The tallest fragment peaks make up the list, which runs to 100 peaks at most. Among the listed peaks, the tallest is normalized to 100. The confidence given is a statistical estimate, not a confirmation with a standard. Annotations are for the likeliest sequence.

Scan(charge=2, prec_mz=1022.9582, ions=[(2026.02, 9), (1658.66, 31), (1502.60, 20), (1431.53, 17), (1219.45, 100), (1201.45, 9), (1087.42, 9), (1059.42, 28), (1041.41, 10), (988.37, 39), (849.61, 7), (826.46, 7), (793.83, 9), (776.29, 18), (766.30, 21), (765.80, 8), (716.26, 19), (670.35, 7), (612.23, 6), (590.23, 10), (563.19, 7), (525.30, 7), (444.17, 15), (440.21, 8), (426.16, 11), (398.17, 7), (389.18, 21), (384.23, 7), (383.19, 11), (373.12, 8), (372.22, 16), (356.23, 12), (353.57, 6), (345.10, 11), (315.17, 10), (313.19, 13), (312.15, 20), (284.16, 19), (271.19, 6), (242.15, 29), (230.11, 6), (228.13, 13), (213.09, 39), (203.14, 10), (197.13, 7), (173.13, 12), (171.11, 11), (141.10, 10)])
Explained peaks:
y2 +AL 203.14
y9 826.46
b4 345.10
b5 +V 444.17
b10 988.37
b11 +A 1059.42
b12 +C[Carbamidomethyl] 1219.45
b14 +PD 1431.53
b14++ 716.26
b15++ +V 765.80
b17 +AG 1658.66
b5-H2O 426.16
b7-H2O 612.23
b11-H2O 1041.41
b12-H2O 1201.45
internal VA 171.11
internal PD 213.09
internal GVA 228.13
internal AGL 242.15
internal PDV 312.15
internal AGLA 313.19
internal ADK 315.17
internal C[Carbamidomethyl]PD 373.12
internal PDVA 383.19
internal PDVAG 440.21
Interpretation: DGDGVADKDDAC[Carbamidomethyl]PDVAGLAAL (prob. 0.90)
Modifications: carbamidomethylation on C12
Molecular formula: C83H133N23O35S
Error: -1.8 ppm
Bonds covered: 9 of 20
Neutral mass: 2043.902 Da
Order not shown by the fragments: D1-G4, A6-D10, P13-D14, A16-G17, L18-A19, A20-L21

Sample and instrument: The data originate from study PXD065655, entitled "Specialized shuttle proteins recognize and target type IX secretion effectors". Organism(s): Flavobacterium johnsoniae. Recorded for this sample: strain: CJ1827 (streptomycin-resistant derivative of ATCC 17061); material: cell lysate; medium: Casitone Yeast Extract (CYE); extract: anti-GFP co-immunoprecipitation after DSSO cross-linking. Digestion: trypsin. The mass spectrometer was Q Exactive Plus. Note that fragments of known charge are reported as if singly charged.